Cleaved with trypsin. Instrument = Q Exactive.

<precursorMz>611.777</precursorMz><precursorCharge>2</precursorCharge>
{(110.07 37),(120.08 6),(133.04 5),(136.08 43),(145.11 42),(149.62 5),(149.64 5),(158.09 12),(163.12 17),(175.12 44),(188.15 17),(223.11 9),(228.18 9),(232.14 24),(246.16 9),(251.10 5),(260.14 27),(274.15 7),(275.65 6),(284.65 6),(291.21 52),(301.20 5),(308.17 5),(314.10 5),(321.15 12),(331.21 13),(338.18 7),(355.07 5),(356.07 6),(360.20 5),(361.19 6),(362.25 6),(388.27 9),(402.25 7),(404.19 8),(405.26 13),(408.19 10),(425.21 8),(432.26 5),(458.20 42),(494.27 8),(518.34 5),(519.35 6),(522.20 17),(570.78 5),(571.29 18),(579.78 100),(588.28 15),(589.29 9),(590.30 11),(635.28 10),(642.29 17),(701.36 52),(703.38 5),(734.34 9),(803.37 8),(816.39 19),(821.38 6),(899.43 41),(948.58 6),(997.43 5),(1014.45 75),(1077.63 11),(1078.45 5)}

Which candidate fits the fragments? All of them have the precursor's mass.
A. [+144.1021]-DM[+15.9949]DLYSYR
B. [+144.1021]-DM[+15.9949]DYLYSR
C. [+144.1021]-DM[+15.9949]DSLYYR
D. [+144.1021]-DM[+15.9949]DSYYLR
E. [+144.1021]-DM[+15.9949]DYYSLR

The answer is A, [+144.1021]-DM[+15.9949]DLYSYR. Count the b and y ions that match: 9 for A, 6 for B, 6 for C, 5 for D and 5 for E.

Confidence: firm, 99%
Explained peaks:
ion	m/z
Y immonium	136.08
cleaved tag	145.11
y1-NH3+	158.09
y1+	175.12
a1+	232.14
b1+	260.14
y2-NH3+	321.15
y2+	338.18
y3-NH3+	408.19
y3+	425.21
b3-CH4SO+	458.20
b3+	522.20
b4-CH4SO+	571.29
precursor-CH4SO++	579.78
y4+	588.28
b4+	635.28
y5+	701.36
b5-CH4SO+	734.34
y6+	816.39
b6-CH4SO+	821.38
y7-CH4SO+	899.43